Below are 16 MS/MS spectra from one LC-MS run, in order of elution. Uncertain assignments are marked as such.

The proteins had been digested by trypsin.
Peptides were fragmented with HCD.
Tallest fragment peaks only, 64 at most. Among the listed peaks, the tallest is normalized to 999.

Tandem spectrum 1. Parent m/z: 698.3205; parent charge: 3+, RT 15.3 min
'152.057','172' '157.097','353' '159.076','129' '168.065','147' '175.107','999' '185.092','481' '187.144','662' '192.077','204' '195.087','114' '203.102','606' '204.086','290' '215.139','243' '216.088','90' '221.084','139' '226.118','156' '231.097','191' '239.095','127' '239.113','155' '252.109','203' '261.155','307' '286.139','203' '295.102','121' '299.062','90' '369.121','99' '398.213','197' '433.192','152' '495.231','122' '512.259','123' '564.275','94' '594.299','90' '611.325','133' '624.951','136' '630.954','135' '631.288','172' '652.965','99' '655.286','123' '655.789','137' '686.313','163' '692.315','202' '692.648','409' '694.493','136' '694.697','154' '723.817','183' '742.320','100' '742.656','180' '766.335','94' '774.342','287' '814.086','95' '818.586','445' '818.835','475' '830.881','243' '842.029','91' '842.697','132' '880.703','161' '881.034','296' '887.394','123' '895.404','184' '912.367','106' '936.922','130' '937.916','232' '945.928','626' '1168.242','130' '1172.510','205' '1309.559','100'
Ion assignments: 159.076 [internal-GT]; 175.107 [a2+]; 185.092 [b2-H2O+]; 187.144 [internal-IT-CO]; 195.087 [internal-HG]; 203.102 [b2+]; 215.139 [internal-IT]; 231.097 [internal-TE]; 239.113 [internal-TH]; 252.109 [internal-NH]; 261.155 [y2+]; 286.139 [b3-H2O+]; 398.213 [y3+]; 433.192 [b4+]; 495.231 [y4-NH3+]; 512.259 [y4+]; 594.299 [y5-NH3+]; 611.325 [y5+]; 630.954 [y16+++]; 631.288 [y16+++ isotope]; 655.286 [y11++]; 655.789 [y11++ isotope]; 692.315 [parent-H2O+++]; 692.648 [parent-NH3+++]; 723.817 [y12++]; 774.342 [y13++]; 830.881 [y14++]; 895.404 [y15++]; 936.922 [y16-H2O++]; 945.928 [y16++]; 1172.510 [y10+]; 1309.559 [y11+]
Match: TTTEITHHGTC[Carbamidomethyl]QDVNHNK
Certainty: 99%

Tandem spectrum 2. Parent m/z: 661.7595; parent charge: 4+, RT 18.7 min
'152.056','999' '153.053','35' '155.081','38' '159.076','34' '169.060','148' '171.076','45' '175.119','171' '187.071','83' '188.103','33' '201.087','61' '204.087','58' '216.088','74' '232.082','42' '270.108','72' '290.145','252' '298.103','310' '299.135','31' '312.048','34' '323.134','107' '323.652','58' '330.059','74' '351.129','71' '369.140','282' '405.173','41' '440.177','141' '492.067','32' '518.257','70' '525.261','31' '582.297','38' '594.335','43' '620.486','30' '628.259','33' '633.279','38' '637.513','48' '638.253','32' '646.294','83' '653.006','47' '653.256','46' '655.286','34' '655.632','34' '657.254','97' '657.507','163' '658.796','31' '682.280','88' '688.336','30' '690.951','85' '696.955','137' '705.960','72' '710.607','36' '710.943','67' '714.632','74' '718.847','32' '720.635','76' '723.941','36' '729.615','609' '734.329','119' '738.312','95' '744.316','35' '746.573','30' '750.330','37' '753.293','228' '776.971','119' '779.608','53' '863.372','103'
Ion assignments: 159.076 [a2+]; 169.060 [b2-H2O+]; 175.119 [y1+]; 187.071 [b2+]; 201.087 [internal-EA]; 290.145 [y2+]; 298.103 [b3-H2O+]; 369.140 [b4-H2O+]; 405.173 [y3+]; 440.177 [b5-H2O+]; 518.257 [y4+]; 633.279 [y5+]; 653.256 [y16+++]; 657.254 [parent-H2O++++]; 657.507 [parent-NH3++++]; 710.607 [y18+++]; 710.943 [y18+++ isotope]; 729.615 [y19+++]; 734.329 [y6+]; 753.293 [y20+++]; 776.971 [y21+++]; 863.372 [y7+]
Match: EGEAAGGDHETES[Phospho]TSDKETDIDDR
Certainty: 35%
Lower-ranked matches: EGEAAGGDHETESTS[Phospho]DKETDIDDR, probability 30%; EGEAAGGDHET[Phospho]ESTSDKETDIDDR, probability 15%; EGEAAGGDHETEST[Phospho]SDKETDIDDR, probability 10%
The site of the modification is ambiguous.

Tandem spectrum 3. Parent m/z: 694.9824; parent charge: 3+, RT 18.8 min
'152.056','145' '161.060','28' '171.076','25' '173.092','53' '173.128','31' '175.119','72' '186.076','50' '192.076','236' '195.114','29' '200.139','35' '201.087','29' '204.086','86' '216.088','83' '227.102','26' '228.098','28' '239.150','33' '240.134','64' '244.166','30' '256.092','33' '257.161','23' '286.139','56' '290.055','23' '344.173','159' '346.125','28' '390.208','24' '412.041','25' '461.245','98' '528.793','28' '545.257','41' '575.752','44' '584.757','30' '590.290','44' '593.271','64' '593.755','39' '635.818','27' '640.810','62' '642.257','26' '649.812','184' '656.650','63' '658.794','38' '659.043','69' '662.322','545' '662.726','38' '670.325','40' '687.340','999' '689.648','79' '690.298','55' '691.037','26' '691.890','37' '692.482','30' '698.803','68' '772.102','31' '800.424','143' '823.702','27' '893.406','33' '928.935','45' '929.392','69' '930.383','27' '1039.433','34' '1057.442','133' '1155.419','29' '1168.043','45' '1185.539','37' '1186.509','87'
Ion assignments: 173.092 [internal-AT]; 175.119 [y1+]; 200.139 [b2+]; 201.087 [internal-EA]; 227.102 [internal-PE]; 257.161 [internal-QK]; 344.173 [y6++]; 346.125 [internal-TED]; 390.208 [y3+]; 461.245 [y4+]; 528.793 [y9++]; 545.257 [b5+]; 590.290 [y5+]; 593.271 [b11-H3PO4++]; 642.257 [b11++]; 649.812 [b12-H3PO4++]; 662.322 [parent-H3PO4+++]; 687.340 [y6+]; 698.803 [b12++]; 800.424 [y7+]; 893.406 [y16-H3PO4++]; 928.935 [y17-H3PO4++]; 929.392 [b9-H3PO4+]; 1057.442 [b10-H3PO4+]; 1155.419 [b10+]; 1185.539 [b11-H3PO4+]
Match: KATEDEGS[Phospho]EQKIPEATNR
Certainty: 90%

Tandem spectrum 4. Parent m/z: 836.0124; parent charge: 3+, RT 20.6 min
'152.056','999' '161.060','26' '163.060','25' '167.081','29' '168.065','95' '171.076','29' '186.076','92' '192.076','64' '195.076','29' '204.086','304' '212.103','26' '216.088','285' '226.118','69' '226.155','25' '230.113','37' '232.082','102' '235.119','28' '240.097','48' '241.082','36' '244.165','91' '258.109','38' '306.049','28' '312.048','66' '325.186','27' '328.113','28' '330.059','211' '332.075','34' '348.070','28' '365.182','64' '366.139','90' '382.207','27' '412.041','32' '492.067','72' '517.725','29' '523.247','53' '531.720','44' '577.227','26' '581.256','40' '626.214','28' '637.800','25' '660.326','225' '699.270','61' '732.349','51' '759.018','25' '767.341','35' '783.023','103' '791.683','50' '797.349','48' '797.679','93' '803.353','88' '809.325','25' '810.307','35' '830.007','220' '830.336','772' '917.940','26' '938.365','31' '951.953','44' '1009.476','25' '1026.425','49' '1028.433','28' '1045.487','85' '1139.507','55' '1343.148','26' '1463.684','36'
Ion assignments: 226.155 [y2-H2O+]; 230.113 [a2+]; 240.097 [b2-H2O+]; 241.082 [b2-NH3+]; 244.165 [y2+]; 258.109 [b2+]; 325.186 [internal-PQV]; 328.113 [b3-NH3+]; 365.182 [y8-H3PO4++]; 626.214 [b10-NH3++]; 699.270 [y7+]; 732.349 [y14++]; 803.353 [parent-H3PO4+++]; 809.325 [y8-H2O+]; 810.307 [y8-NH3+]; 830.007 [parent-H2O+++]; 830.336 [parent-NH3+++]; 917.940 [y17++]; 938.365 [y9-NH3+]; 1026.425 [y10+]; 1139.507 [y11+]; 1463.684 [y14+]
Match: QESC[Carbamidomethyl]S[Phospho]PHHPQVLAQQGSGSS[Phospho]PK
Certainty: 65%
Lower-ranked matches: QESC[Carbamidomethyl]S[Phospho]PHHPQVLAQQGSGS[Phospho]SPK, probability 10%; QESC[Carbamidomethyl]S[Phospho]PHHPQVLAQQGS[Phospho]GSSPK, probability 10%; something unlisted, probability 15%
The site of the modification is ambiguous.

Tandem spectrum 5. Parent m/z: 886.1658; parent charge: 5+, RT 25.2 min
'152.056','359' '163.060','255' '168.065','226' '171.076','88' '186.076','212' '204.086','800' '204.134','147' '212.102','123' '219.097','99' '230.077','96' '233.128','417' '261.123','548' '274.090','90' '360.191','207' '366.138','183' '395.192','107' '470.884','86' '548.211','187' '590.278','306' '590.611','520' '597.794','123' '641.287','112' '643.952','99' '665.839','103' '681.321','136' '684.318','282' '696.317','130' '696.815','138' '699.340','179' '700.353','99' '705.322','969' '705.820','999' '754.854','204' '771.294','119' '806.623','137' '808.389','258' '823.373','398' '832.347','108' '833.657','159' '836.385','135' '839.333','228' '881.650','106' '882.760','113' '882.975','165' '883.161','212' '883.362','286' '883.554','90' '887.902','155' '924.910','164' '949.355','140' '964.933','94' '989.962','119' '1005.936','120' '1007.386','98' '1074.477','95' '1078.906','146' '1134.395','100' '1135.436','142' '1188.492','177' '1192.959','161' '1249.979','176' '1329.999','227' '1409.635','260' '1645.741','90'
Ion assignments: 204.134 [y2+]; 360.191 [internal-PYV]; 590.278 [y16+++]; 590.611 [y16+++ isotope]; 696.317 [y13-H2O++]; 696.815 [y13-NH3++]; 699.340 [y6+]; 705.322 [y13++]; 705.820 [y13++ isotope]; 754.854 [y14++]; 836.385 [y15++]; 882.760 [parent-NH3^5]; 964.933 [y17++]; 1078.906 [b19++]; 1134.395 [b10+]; 1135.436 [b20++]; 1192.959 [b21++]; 1249.979 [b22++]; 1329.999 [b23++]; 1409.635 [y13+]
Match: IGDTC[Carbamidomethyl]DN[Deamidated]NQDIDEDGHQNNLDNC[Carbamidomethyl]PYVPNANQADHDKDGK
Certainty: 35%
Lower-ranked matches: IGDTC[Carbamidomethyl]DNN[Deamidated]QDIDEDGHQNNLDNC[Carbamidomethyl]PYVPNANQADHDKDGK, probability 35%; IGDTC[Carbamidomethyl]DNNQ[Deamidated]DIDEDGHQNNLDNC[Carbamidomethyl]PYVPNANQADHDKDGK, probability 5%; something unlisted, probability 25%
The site of the modification is ambiguous.

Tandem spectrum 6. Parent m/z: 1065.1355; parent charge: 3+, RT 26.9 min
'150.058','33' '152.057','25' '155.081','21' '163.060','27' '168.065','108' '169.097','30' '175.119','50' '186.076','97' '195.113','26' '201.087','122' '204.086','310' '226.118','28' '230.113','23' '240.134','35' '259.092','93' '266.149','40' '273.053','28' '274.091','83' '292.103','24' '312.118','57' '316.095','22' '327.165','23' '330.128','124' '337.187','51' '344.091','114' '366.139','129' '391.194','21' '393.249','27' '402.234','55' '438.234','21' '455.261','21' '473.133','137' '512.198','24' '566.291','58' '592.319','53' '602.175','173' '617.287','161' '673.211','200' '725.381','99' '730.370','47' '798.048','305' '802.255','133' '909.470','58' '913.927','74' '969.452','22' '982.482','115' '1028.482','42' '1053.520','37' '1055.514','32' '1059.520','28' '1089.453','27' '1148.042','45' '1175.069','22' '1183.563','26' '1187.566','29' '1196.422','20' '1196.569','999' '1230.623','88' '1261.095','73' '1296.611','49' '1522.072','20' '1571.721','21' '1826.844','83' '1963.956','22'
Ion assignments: 169.097 [internal-PA]; 175.119 [y1+]; 195.113 [internal-PP]; 201.087 [internal-EA]; 226.118 [internal-QP]; 230.113 [internal-TQ]; 240.134 [internal-PAA]; 259.092 [internal-EE]; 266.149 [internal-PPA]; 273.053 [b2+]; 312.118 [internal-EAE-H2O]; 316.095 [a3+]; 327.165 [internal-TQP]; 330.128 [internal-EAE]; 337.187 [internal-PPAA]; 344.091 [b3+]; 391.194 [y3+]; 438.234 [internal-PPAAT]; 473.133 [b4+]; 566.291 [internal-PPAATQ]; 602.175 [b5+]; 617.287 [y5+]; 673.211 [b6+]; 730.370 [y6+]; 802.255 [b7+]; 913.927 [y16++]; 969.452 [y17-NH3++]; 1028.482 [y18++]; 1055.514 [y9+]; 1148.042 [y21++]; 1183.563 [y10+]; 1187.566 [y22-H2O++]; 1196.569 [y22++]; 1261.095 [y23++]; 1296.611 [y24++]; 1826.844 [y16+]
Match: C[Pyro-carbamidomethyl]EAEEAEPPAATQPQTSETQTSHLPESER
Certainty: 75%
Lower-ranked matches: something unlisted, probability 25%

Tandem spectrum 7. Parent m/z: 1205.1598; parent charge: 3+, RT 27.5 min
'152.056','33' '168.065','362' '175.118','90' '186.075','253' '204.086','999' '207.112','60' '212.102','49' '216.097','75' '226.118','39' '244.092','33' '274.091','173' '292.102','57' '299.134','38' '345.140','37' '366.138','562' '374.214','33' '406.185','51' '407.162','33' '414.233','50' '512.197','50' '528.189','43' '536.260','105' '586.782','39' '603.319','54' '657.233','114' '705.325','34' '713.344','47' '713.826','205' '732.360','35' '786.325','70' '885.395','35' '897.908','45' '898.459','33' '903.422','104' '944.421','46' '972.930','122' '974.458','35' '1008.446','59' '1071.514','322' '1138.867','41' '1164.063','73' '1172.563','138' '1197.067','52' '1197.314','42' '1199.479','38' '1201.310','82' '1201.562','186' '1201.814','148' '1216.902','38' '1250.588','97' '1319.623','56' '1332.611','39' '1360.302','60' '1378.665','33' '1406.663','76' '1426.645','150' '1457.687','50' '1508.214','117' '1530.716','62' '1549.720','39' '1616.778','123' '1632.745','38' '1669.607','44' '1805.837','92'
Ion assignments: 175.118 [y1+]; 207.112 [a2+]; 406.185 [y3+]; 713.826 [y15++]; 786.325 [y7+]; 885.395 [y8+]; 944.421 [y19++]; 972.930 [y20++]; 1008.446 [y21++]; 1199.479 [parent-NH3+++]; 1426.645 [y15+]; 1669.607 [b14+]
Match: AYNEEEEEEDC[Carbamidomethyl]SLAGPNSYPGSTGAAVGAHDAC[Carbamidomethyl]R
Certainty: 60%
Lower-ranked matches: something unlisted, probability 40%

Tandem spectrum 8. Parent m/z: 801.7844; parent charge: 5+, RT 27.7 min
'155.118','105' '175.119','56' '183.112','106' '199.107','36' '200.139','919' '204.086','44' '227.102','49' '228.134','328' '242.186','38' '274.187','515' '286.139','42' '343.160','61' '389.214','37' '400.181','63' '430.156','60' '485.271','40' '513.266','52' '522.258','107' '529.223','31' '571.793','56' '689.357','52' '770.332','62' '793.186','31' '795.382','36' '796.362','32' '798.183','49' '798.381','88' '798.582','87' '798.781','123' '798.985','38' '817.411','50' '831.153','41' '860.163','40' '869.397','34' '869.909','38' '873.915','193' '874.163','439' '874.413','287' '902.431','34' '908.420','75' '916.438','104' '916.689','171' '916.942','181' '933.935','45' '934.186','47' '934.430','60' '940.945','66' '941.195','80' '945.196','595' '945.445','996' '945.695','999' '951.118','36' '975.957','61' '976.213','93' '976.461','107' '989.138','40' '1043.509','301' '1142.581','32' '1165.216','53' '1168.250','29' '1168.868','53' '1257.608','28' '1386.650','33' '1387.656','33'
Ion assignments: 175.119 [y1+]; 200.139 [a2+]; 228.134 [b2+]; 274.187 [y2+]; 286.139 [internal-IDG]; 343.160 [b3+]; 389.214 [y3+]; 400.181 [b4+]; 430.156 [internal-GDQE]; 485.271 [a5+]; 513.266 [b5+]; 522.258 [y9++]; 571.793 [y10++]; 689.357 [y6+]; 798.183 [parent-H2O^5]; 798.381 [parent-NH3^5]; 798.582 [parent-NH3^5 isotope]; 798.781 [parent-NH3^5 2nd isotope]; 798.985 [parent-NH3^5 3rd isotope]; 817.411 [y7+]; 908.420 [y24+++]; 951.118 [y25+++]; 1043.509 [y9+]; 1142.581 [y10+]; 1257.608 [y11+]; 1386.650 [y12+]; 1387.656 [y12+ isotope]
Match: NIDGIGDQEVIKPEN[Deamidated]GEHQDSTLKEDVPEQGKDDVR
Certainty: 85%
Lower-ranked matches: something unlisted, probability 15%

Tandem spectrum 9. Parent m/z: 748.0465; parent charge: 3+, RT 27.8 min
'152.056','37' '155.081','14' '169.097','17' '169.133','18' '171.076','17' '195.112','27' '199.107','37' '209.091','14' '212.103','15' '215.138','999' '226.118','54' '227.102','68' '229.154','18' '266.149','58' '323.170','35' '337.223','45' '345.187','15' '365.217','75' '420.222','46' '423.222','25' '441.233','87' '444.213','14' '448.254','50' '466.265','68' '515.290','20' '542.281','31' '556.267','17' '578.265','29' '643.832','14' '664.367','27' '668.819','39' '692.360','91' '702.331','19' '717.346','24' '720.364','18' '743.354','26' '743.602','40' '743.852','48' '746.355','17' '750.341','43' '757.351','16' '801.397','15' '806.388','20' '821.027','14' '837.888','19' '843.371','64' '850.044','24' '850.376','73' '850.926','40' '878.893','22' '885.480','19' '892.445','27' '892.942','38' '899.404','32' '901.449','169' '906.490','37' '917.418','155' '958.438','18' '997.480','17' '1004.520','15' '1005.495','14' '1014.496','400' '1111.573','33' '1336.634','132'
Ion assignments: 155.081 [internal-GP]; 169.097 [internal-PA]; 195.112 [internal-PP]; 199.107 [internal-TP]; 209.091 [internal-PE-H2O]; 212.103 [b3+]; 215.138 [y2+]; 226.118 [internal-PQ]; 227.102 [internal-PE]; 266.149 [internal-PPA]; 323.170 [internal-PQP]; 365.217 [internal-PPAV]; 420.222 [internal-QPPP]; 423.222 [y4-H2O+]; 441.233 [y4+]; 466.265 [internal-PPAVT]; 542.281 [y5+]; 556.267 [b11++]; 578.265 [internal-PQHSQ]; 668.819 [b13++]; 702.331 [b7+]; 717.346 [b14++]; 801.397 [b16++]; 850.926 [b17++]; 892.445 [b18-H2O++]; 892.942 [b18-NH3++]; 899.404 [b9-H2O+]; 901.449 [b18++]; 906.490 [y9+]; 917.418 [b9+]; 1005.495 [b20-H2O++]; 1014.496 [b20++]; 1336.634 [b13+]
Match: GGPQPQHSQPPPQPPAVTPEPV
Certainty: 90%

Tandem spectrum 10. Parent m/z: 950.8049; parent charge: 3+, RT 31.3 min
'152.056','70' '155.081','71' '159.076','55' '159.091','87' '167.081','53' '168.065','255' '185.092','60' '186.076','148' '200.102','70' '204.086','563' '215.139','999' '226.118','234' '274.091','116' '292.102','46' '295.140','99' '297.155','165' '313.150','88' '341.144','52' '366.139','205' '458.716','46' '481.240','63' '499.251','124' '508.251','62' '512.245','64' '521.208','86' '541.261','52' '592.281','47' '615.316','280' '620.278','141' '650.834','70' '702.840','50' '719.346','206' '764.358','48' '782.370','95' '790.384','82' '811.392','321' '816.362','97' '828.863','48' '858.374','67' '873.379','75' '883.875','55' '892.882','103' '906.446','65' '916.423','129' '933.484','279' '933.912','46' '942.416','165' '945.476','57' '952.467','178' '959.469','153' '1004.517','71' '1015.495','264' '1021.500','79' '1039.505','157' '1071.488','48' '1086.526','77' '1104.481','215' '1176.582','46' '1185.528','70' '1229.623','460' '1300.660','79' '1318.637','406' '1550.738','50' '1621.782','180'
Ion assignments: 155.081 [internal-GP]; 159.076 [internal-AS]; 167.081 [internal-PS-H2O]; 185.092 [internal-PS]; 200.102 [internal-AQ]; 215.139 [y2+]; 226.118 [internal-PQ]; 295.140 [internal-SPQ-H2O]; 297.155 [b4-H2O+]; 313.150 [internal-SPQ]; 341.144 [internal-PGEG]; 481.240 [b6-H2O+]; 499.251 [b6+]; 512.245 [internal-PQSAQ]; 521.208 [internal-PGDNH]; 541.261 [internal-PGEGIS]; 615.316 [y12++]; 620.278 [internal-PGDNHV]; 650.834 [y13++]; 764.358 [b9-H2O+]; 782.370 [b9+]; 906.446 [y18++]; 933.484 [y9+]; 952.467 [b11+]; 1004.517 [y10+]; 1021.500 [b12-H2O+]; 1039.505 [b12+]; 1176.582 [y24++]; 1229.623 [y12+]; 1300.660 [y13+]; 1318.637 [b28++]; 1550.738 [b17+]; 1621.782 [b18+]
Match: VASGPSPGEGISPQSAQAPQAPGDNHVVPV
Certainty: 90%

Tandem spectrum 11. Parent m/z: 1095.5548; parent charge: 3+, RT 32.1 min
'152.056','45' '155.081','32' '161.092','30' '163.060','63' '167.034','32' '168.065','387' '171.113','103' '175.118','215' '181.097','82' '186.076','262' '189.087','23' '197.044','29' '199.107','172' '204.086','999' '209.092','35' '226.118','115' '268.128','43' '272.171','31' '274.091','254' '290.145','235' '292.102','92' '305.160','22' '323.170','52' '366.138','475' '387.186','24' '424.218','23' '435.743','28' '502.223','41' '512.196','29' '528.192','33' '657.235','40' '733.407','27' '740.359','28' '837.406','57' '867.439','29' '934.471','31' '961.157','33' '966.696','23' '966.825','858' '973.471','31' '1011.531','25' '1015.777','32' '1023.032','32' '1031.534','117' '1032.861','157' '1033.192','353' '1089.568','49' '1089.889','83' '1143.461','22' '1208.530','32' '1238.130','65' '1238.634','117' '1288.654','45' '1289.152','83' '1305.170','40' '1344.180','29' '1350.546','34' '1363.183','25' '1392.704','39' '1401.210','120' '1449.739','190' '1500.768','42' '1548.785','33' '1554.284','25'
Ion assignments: 161.092 [a2+]; 175.118 [y1+]; 189.087 [b2+]; 268.128 [b3-H2O+]; 290.145 [y2+]; 323.170 [internal-PPQ]; 387.186 [b4+]; 424.218 [internal-TPPQ]; 435.743 [y7++]; 502.223 [y4+]; 733.407 [y13++]; 1031.534 [y19++]; 1032.861 [y30+++]; 1033.192 [y30+++ isotope]; 1238.130 [y24++]; 1238.634 [y24++ isotope]; 1288.654 [y25++]; 1289.152 [y25++ isotope]; 1344.180 [y26-NH3++]; 1392.704 [y27-NH3++]; 1401.210 [y27++]; 1449.739 [y28++]; 1548.785 [y30++]
Match: STPTPPQTGGGLEPQANGETPQVAVIVRPDDR
Certainty: 90%

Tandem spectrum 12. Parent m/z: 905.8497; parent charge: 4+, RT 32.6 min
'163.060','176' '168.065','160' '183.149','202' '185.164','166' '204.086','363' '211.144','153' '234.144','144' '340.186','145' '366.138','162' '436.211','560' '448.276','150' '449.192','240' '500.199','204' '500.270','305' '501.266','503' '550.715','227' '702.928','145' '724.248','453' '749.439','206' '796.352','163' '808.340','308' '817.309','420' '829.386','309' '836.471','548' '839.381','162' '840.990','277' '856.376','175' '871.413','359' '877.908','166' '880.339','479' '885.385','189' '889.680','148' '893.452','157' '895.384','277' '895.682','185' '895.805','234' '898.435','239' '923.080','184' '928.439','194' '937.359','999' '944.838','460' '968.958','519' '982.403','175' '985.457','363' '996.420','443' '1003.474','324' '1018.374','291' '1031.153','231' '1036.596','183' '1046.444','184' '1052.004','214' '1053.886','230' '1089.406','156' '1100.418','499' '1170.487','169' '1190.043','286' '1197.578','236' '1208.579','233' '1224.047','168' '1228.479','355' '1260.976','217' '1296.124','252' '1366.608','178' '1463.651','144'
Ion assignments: 449.192 [y3+]; 550.715 [y9++]; 702.928 [b18+++]; 724.248 [y5+]; 817.309 [b22+++]; 840.990 [b23+++]; 880.339 [y7+]; 937.359 [y8+]; 944.838 [b16++]; 1018.374 [b17++]; 1053.886 [b18++]; 1089.406 [b19++]; 1100.418 [y9+]; 1228.479 [y11+]; 1260.976 [b23++]
Match: C[Carbamidomethyl]DC[Carbamidomethyl]N[Deamidated]GHSETC[Carbamidomethyl]HFDPAVFAASQGAYGGVC[Carbamidomethyl]DNC[Carbamidomethyl]R
Certainty: 75%
Lower-ranked matches: something unlisted, probability 25%

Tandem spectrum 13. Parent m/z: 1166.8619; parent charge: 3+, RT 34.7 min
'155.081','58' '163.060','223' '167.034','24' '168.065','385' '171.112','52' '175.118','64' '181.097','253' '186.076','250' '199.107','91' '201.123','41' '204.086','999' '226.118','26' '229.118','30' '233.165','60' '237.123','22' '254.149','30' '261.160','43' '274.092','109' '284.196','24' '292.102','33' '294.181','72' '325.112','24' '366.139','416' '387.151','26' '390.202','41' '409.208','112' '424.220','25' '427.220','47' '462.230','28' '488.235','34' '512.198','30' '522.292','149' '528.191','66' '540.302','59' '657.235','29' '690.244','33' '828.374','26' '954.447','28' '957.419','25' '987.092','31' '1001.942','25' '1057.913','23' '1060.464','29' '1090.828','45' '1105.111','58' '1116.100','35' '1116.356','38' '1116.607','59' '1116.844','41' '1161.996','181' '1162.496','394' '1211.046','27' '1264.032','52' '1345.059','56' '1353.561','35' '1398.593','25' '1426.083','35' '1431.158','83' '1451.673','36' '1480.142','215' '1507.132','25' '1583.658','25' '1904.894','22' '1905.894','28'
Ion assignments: 201.123 [a2+]; 229.118 [b2+]; 409.208 [b4-H2O+]; 427.220 [b4+]; 488.235 [y4+]; 522.292 [b5-H2O+]; 540.302 [b5+]; 1001.942 [y17++]; 1090.828 [y30+++]; 1345.059 [y24-NH3++]; 1353.561 [y24++]; 1431.158 [y27-H3PO4++]; 1480.142 [y27++]; 1904.894 [y17-H3PO4+]; 1905.894 [y17-H3PO4+ isotope]
Match: DLPTIPGVTSPSSDEPPMEASQSHLRNS[Phospho]PEDK
Certainty: 35%
Lower-ranked matches: DLPTIPGVTSPSSDEPPMEASQS[Phospho]HLRNSPEDK, probability 10%; DLPTIPGVTSPSSDEPPMEAS[Phospho]QSHLRNSPEDK, probability 5%; something unlisted, probability 50%
The site of the modification is ambiguous.

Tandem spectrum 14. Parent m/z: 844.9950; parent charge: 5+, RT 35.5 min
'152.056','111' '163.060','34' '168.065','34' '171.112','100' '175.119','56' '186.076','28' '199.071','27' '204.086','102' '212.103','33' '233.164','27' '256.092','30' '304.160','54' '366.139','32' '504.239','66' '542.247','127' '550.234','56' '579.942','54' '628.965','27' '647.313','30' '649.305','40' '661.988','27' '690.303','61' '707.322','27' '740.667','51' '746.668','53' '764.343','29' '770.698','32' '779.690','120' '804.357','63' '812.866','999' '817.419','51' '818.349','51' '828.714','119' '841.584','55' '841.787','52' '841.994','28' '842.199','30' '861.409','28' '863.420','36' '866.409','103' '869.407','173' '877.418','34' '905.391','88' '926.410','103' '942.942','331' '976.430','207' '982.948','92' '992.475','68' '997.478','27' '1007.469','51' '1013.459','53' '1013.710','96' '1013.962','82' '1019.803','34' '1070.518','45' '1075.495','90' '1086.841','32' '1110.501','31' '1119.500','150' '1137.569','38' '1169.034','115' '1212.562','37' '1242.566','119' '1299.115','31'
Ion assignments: -
Match: no confident match

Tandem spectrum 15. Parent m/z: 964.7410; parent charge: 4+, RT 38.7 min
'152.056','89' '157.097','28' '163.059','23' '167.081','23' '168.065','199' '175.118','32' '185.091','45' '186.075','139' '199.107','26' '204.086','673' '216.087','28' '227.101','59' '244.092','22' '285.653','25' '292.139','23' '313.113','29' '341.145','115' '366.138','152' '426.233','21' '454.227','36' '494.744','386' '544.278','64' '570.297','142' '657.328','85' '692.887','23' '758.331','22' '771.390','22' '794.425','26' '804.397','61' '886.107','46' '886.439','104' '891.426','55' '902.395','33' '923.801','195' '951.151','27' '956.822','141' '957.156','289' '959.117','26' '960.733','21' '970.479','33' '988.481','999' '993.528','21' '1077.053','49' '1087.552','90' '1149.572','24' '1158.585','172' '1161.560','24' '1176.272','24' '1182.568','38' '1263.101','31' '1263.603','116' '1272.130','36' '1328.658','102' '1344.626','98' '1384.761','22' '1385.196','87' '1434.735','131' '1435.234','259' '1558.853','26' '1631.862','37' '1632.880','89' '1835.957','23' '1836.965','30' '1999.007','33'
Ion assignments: 157.097 [internal-PS-CO]; 167.081 [internal-PS-H2O]; 175.118 [y1+]; 185.091 [internal-PS]; 199.107 [internal-PE-CO]; 227.101 [internal-PE]; 244.092 [internal-QN[Deamidated]]; 285.653 [y6++]; 292.139 [internal-PGH]; 313.113 [b3-H2O+]; 341.145 [internal-PEN]; 454.227 [internal-PENI]; 494.744 [y10++]; 544.278 [y11++]; 570.297 [y6+]; 657.328 [y7+]; 758.331 [b8+]; 804.397 [y8+]; 886.107 [b25+++]; 886.439 [b25+++ isotope]; 891.426 [y9+]; 923.801 [b26+++]; 956.822 [b27+++]; 957.156 [b27+++ isotope]; 970.479 [y10-H2O+]; 988.481 [y10+]; 1077.053 [b21++]; 1087.552 [y11+]; 1149.572 [b22-H2O++]; 1158.585 [b22++]; 1328.658 [b25++]; 1385.196 [b26++]; 1434.735 [b27++]; 1435.234 [b27++ isotope]
Match: DSQN[Deamidated]GAIAPGHVSVIRPPQNLYPENIVPSFSPGPSGR
Certainty: 90%

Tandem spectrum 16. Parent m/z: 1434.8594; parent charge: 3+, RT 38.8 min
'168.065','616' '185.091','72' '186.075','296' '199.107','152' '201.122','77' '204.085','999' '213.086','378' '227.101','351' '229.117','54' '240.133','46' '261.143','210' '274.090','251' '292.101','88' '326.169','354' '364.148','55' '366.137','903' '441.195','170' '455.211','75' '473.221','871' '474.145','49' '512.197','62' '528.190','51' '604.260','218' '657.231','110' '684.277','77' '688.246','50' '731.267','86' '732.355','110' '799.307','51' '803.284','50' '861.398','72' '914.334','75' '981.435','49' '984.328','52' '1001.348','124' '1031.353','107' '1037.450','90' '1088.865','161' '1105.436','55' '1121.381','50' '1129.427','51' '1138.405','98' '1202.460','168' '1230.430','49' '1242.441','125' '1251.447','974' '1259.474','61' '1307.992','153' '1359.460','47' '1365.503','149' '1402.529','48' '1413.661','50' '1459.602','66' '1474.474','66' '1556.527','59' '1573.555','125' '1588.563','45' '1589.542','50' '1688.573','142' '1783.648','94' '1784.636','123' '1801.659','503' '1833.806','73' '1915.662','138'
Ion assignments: 185.091 [internal-PD-CO]; 199.107 [internal-PE-CO]; 201.122 [internal-DL-CO]; 213.086 [internal-PD]; 227.101 [internal-PE]; 229.117 [internal-DL]; 261.143 [y2+]; 326.169 [internal-DLP]; 364.148 [b3+]; 441.195 [internal-PEVD]; 455.211 [y4-H2O+]; 473.221 [y4+]; 604.260 [y5+]; 732.355 [y6+]; 861.398 [y7+]; 984.328 [b8-NH3+]; 1001.348 [b8+]; 1031.353 [y18++]; 1088.865 [y19++]; 1138.405 [y20++]; 1202.460 [y22-H3PO4++]; 1242.441 [y22-H2O++]; 1251.447 [y22++]; 1307.992 [y23++]; 1359.460 [b12+]; 1365.503 [y24++]; 1474.474 [b13+]; 1556.527 [b14-NH3+]; 1573.555 [b14+]; 1588.563 [y13+]; 1688.573 [b15+]; 1783.648 [b16-H2O+]; 1784.636 [b16-NH3+]; 1801.659 [b16+]; 1915.662 [b34++]
Match: FSEMMNNM[Oxidation]GGDEDVDLPEVDGADDDSQDS[Phospho]DDEKMPDLE
Certainty: 30%
Lower-ranked matches: FSEMM[Oxidation]NNMGGDEDVDLPEVDGADDDSQDS[Phospho]DDEKMPDLE, probability 30%; FSEM[Oxidation]MNNMGGDEDVDLPEVDGADDDSQDS[Phospho]DDEKMPDLE, probability 25%; something unlisted, probability 15%
The site of the modification is ambiguous.